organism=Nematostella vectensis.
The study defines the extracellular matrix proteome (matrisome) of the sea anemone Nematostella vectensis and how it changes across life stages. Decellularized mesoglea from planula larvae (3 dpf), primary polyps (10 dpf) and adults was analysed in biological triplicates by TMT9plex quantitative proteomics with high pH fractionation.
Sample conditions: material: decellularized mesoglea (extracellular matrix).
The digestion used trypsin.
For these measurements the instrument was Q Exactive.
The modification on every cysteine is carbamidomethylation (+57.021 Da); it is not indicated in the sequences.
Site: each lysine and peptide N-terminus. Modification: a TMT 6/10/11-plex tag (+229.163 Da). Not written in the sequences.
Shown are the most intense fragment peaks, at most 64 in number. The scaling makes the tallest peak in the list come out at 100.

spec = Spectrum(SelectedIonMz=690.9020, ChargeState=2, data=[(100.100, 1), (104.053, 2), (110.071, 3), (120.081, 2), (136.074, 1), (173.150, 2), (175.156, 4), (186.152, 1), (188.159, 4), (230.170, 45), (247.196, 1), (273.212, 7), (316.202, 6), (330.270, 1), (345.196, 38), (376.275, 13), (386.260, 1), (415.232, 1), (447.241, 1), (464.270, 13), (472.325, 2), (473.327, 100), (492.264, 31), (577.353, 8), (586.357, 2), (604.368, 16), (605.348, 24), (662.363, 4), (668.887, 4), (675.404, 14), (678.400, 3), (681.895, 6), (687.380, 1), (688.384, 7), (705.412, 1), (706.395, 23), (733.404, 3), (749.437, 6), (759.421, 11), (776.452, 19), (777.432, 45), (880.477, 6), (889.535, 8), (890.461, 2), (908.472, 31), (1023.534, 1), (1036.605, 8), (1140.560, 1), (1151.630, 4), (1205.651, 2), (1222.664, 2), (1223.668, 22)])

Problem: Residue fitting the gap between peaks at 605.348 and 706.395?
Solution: A difference of 101.047 is observed; it matches threonine (T), residue mass 101.048.

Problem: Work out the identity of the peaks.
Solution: 473.327 = y2, 777.432 = b5, 230.170 = intact tag, 345.196 = b1, 908.472 = b6, 492.264 = b2, 605.348 = b3, 706.395 = b4, 776.452 = y5, 604.368 = y3, 675.404 = y4, 464.270 = a2, 376.275 = y1, 759.421 = b5-H2O, 577.353 = a3, 1036.605 = y7, 889.535 = y6, 688.384 = b4-H2O, 681.895 = prec-H2O++, 880.477 = a6, 749.437 = a5, 678.400 = a4, 104.053 = imm. M, 120.081 = imm. F, 890.461 = b6-H2O, 586.357 = y3-H2O

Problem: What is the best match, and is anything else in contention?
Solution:
#1 DFLTAMPK | 0.99

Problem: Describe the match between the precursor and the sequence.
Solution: Error in ppm: +0.4 (calculated m/z 690.9017).

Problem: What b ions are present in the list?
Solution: b1, b2, b3, b4, b5 and b6.